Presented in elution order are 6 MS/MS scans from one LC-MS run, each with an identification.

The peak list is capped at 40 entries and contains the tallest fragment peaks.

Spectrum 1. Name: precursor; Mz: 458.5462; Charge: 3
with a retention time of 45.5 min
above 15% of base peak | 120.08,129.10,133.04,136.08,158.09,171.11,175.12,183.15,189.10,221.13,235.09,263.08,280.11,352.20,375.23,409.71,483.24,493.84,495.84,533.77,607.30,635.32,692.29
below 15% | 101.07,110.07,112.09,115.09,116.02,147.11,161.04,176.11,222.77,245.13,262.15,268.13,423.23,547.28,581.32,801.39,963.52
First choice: C(cam)FTFDRGDISR, probability 0.99
Modified residues: carbamidomethylation on C1
Peaks accounted for:
  112.09 immonium R-NH3
  120.08 immonium F
  133.04 a1
  158.09 y1-NH3
  175.12 y1
  245.13 y2-NH3
  262.15 y2
  280.11 a2
  352.20 y6++
  375.23 y3
  409.71 y7++
  483.24 y8++
  533.77 y9++
  547.28 y5
  607.30 y10++
  801.39 y7-NH3

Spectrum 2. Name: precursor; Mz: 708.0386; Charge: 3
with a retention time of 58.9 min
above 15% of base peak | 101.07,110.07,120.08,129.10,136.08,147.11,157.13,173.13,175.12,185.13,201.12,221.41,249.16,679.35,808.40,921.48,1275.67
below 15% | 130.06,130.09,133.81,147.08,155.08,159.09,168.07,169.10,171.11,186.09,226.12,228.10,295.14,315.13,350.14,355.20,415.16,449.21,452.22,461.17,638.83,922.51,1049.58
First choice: LAQGEYIAPEKIENIYNR at M+1, probability 0.90
Modified residues: none
Peaks accounted for:
  101.07 immonium Q
  136.08 immonium Y
  157.13 a2
  175.12 y1
  185.13 b2
  315.13 internal QGE
  350.14 internal GEY
  355.20 internal PEK
  452.22 y3
  679.35 y5
  808.40 y6
  921.48 y7
  1049.58 y8
  1275.67 y10

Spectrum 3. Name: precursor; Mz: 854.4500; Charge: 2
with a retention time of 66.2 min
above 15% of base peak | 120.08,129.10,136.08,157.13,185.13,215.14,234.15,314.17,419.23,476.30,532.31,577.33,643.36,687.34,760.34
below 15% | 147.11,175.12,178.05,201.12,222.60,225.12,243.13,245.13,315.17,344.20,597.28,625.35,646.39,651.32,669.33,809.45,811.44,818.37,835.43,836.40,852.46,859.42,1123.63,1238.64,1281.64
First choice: ALELDSNLYR(cit)IGQSK, probability 0.90; or ALELDSNLYRIGQ(deam)SK, probability 0.05
The doubt is over which residue is modified.
Modified residues: citrullination on R10
Peaks accounted for, taking the likeliest candidate:
  129.10 y1-H2O
  136.08 immonium Y
  147.11 y1
  157.13 a2
  185.13 b2
  215.14 internal LE-CO
  225.12 internal LE-H2O
  234.15 y2
  243.13 internal LE
  314.17 b3
  344.20 y3-H2O
  419.23 y4
  532.31 y5
  835.43 y7-NH3
  852.46 y7
  1281.64 y11

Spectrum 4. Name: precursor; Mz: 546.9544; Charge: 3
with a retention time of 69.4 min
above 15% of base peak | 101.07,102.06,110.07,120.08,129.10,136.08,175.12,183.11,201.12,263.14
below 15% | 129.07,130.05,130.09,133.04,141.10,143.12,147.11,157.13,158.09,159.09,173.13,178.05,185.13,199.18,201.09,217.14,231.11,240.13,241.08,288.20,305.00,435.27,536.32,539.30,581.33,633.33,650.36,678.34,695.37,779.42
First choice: EVEKLNFENTFLR, probability 0.90
Modified residues: none
Peaks accounted for:
  102.06 a1
  120.08 immonium F
  158.09 y1-NH3
  175.12 y1
  201.12 a2
  288.20 y2
  435.27 y3
  536.32 y4
  581.33 b5-H2O
  633.33 y5-NH3
  650.36 y5
  695.37 b6-H2O

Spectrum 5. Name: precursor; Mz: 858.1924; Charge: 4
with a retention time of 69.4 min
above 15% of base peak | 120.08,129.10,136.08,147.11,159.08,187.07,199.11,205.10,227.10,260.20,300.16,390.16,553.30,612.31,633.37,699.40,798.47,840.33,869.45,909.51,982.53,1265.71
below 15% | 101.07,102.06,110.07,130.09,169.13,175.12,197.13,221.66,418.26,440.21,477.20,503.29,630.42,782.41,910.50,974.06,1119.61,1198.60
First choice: DALPEYSTFDVNMKPVVQEPNQKVPVNELK at M+1, probability 0.90
Modified residues: none
Peaks accounted for:
  101.07 immonium Q
  102.06 immonium E
  120.08 immonium F
  129.10 y1-H2O
  130.09 y1-NH3
  136.08 immonium Y
  147.11 y1
  159.08 a2
  169.13 internal PV-CO
  187.07 b2
  197.13 internal PV
  199.11 internal PE-CO
  227.10 internal PE
  260.20 y2
  300.16 b3
  390.16 internal PEY
  440.21 internal PVNE
  477.20 internal PEYS
  503.29 y4
  553.30 internal PVVQE
  633.37 y11++
  699.40 y6
  798.47 y7
  909.51 y16++
  1265.71 y11

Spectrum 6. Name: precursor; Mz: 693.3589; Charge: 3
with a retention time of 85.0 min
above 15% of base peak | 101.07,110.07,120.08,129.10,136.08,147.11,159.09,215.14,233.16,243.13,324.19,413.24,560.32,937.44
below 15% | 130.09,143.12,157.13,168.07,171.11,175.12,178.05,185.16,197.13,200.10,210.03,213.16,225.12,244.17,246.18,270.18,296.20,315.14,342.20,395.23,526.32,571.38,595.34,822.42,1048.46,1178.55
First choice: EIVAISSAQLQDFDWQVK at M+1, probability 0.90
Modified residues: none
Peaks accounted for:
  101.07 immonium Q
  120.08 immonium F
  129.10 y1-H2O
  130.09 y1-NH3
  143.12 internal VA-CO
  147.11 y1
  159.09 immonium W
  171.11 internal VA
  185.16 internal IV-CO
  200.10 internal AQ
  213.16 internal IV
  215.14 a2
  225.12 b2-H2O
  243.13 b2
  246.18 y2
  315.14 internal WQ
  324.19 b3-H2O
  342.20 b3
  395.23 b4-H2O
  413.24 b4
  526.32 b5
  560.32 y4
  595.34 b6-H2O
  822.42 y6
  937.44 y7
  1048.46 y8-NH3

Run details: The material is from Homo sapiens. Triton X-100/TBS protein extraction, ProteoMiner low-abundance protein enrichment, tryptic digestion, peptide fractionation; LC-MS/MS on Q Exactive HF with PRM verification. Sample details: material: colon tissue; method: LC-MS/MS, Q Exactive HF. Proteins were subjected to digestion with trypsin. Fragmentation by HCD.